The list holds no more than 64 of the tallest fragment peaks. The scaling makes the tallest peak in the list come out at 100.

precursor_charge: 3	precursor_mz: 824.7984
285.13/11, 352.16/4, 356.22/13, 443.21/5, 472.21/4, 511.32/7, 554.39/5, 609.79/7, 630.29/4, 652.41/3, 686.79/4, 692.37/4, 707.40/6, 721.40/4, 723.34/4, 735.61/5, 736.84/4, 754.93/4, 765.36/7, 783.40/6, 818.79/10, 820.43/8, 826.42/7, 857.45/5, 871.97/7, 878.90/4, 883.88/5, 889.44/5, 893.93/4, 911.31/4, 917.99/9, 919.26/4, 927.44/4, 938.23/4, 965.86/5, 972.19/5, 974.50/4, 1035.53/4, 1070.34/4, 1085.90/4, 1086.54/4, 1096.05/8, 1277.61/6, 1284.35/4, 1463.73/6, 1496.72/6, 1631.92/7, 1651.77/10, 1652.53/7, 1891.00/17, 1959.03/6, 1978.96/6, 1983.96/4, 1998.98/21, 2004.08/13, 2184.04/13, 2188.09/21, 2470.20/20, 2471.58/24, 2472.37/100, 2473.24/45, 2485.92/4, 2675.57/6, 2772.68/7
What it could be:
* LLELLGSDHSLHHNHAALILIR, low, 50%
* another sequence or form, low, 50%
Identified fragments: y14+ at 1631.92, y17+ at 1891.00, y18+ at 2004.08, b3+ at 356.22, b18+ at 1959.03, precursor-H2O+++ at 818.79, precursor+ at 2472.37

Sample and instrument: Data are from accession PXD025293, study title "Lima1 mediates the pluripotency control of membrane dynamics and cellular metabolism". Species sampled: Mus musculus. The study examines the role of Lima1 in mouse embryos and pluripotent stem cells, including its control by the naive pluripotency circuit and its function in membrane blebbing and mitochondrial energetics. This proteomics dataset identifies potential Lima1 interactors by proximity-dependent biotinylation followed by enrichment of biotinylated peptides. The protease here was trypsin. Analysis was carried out on timsTOF Pro. Fragments with a clear isotope pattern were recalculated as singly charged ions.